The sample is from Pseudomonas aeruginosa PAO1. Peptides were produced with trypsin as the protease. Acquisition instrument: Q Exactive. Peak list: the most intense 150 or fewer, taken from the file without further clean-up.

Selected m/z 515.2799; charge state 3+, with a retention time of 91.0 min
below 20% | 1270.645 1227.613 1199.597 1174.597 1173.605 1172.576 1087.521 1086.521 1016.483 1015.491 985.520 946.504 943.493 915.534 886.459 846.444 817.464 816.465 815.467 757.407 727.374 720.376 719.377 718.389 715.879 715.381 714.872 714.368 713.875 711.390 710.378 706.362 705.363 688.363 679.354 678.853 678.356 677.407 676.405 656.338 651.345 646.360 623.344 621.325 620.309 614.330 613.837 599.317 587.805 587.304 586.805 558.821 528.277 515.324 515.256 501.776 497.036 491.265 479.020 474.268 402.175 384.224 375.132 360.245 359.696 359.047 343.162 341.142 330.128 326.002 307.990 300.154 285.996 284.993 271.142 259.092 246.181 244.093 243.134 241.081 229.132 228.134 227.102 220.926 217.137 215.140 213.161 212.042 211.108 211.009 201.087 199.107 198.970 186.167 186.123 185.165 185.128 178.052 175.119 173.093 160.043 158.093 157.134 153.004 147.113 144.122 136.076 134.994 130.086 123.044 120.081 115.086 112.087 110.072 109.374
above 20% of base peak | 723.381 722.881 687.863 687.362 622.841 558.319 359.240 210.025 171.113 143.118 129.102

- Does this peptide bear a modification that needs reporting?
  No modifications to list.

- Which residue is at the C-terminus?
  Arginine (R)

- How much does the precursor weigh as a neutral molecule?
  The m/z less the proton mass (1.00728), all multiplied by 3, is 1542.818 Da.

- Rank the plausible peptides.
  VAEEIRQPFDLAR 99%

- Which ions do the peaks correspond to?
  175.119 [y1]; 359.240 [y3]; 474.268 [y4]; 718.389 [y6]; 359.696 [y6^2]; 846.444 [y7]; 501.776 [y8^2]; 558.319 [y9^2]; 622.841 [y10^2]; 687.362 [y11^2]; 722.881 [y12^2]; 171.113 [b2]; 300.154 [b3]; 158.093 [y1-NH3]; 229.132 [y2-NH3]; 985.520 [y8-NH3]; 613.837 [y10-H2O^2]; 614.330 [y10-NH3^2]; 678.356 [y11-H2O^2]; 713.875 [y12-H2O^2]; 714.368 [y12-NH3^2]; 143.118 [a2]; 157.134 [int LA-CO]; 173.093 [int AE-CO]; 185.128 [int LA]; 201.087 [int AE]; 215.140 [int EI-CO]; 241.081 [int EE-H2O]; 243.134 [int EI]; 259.092 [int EE]; 330.128 [int AEE]; 528.277 [int EEIR]; 112.087 [R-NH3 immonium]; 120.081 [F immonium]; 144.122 [a2 13C]; 360.245 [y3 13C]; 558.821 [y9^2 13C]; 623.344 [y10^2 13C]; 678.853 [y11-H2O^2 13C]; 679.354 [y11-H2O^2 13C2]; 687.863 [y11^2 13C]; 688.363 [y11^2 13C2]; 714.872 [y12-NH3^2 13C]; 715.381 [y12-NH3^2 13C2]; 715.879 [y12-NH3^2 13C3]; 723.381 [y12^2 13C]

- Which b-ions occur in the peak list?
  b2 and b3.

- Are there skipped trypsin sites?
  Missed sites: 1, after R6.

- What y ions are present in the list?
  y1, y3, y4, y6, y7, y8, y9, y10, y11 and y12.